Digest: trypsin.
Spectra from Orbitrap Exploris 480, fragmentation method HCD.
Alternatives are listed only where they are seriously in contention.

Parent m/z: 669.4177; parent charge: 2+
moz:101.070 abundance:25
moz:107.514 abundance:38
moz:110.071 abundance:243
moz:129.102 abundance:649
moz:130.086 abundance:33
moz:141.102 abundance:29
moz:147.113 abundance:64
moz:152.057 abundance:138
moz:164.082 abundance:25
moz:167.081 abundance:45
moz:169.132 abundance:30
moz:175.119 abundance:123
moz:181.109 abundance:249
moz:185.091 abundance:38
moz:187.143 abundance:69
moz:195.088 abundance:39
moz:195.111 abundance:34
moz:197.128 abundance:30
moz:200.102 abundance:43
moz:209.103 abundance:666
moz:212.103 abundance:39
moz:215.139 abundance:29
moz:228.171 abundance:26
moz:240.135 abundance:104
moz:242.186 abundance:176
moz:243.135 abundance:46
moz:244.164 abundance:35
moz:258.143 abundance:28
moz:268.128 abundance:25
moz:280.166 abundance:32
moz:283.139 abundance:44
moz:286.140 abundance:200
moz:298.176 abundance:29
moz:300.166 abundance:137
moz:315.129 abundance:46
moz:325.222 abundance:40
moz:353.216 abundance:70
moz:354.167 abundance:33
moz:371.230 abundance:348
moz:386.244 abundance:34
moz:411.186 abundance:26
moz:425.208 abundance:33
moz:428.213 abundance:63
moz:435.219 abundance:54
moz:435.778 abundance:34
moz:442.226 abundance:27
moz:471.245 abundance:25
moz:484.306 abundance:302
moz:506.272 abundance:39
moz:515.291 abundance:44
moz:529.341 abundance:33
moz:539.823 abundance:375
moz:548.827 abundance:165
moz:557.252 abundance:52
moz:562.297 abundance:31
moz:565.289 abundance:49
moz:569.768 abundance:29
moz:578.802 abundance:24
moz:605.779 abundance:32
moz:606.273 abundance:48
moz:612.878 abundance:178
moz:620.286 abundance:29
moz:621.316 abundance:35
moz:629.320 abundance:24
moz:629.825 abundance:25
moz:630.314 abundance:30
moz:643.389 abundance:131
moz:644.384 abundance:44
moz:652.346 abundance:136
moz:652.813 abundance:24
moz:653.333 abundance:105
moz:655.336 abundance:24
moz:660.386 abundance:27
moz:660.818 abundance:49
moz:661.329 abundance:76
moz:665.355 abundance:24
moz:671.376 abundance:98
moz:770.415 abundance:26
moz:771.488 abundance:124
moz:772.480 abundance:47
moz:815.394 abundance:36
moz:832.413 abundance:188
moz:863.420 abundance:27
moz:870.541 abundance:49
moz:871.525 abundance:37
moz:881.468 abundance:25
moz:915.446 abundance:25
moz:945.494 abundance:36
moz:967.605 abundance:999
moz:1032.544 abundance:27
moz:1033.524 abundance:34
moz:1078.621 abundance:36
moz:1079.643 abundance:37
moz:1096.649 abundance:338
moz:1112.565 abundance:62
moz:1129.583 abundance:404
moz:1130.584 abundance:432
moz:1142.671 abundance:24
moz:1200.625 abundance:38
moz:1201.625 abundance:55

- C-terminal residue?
  Arginine, written R.

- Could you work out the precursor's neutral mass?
  Using (m/z − 1.00728) × 2, the mass is 1336.821 Da.

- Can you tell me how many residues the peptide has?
  11 residues long.

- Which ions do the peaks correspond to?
  175.119	y1 +R
529.341	y4 +QII
643.389	y5 +N
771.488	y6 +K
386.244	y6++
870.541	y7 +V
435.778	y7++
967.605	y8 +P
484.306	y8++
1096.649	y9 +E
548.827	y9++
612.878	y10++ +K
242.186	b2 +IK
371.230	b3 +E
539.823	y9-H2O++
353.216	b3-H2O
325.222	internal-PVK
101.070	immonium Q

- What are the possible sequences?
  IKEPVKNQIIR (very strong, 99%)

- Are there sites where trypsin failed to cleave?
  The peptide has 2, after K2 and K6.

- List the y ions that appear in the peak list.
  y1, y4, y5, y6, y7, y8, y9 and y10.

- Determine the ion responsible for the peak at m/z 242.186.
  m/z: 242.186 | Ion: b2 | Description: the first 2 residues (IK), charge 1+

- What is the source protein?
  Uncharacterized protein (Amuc_1530, B2ULG4), residues 142 to 152.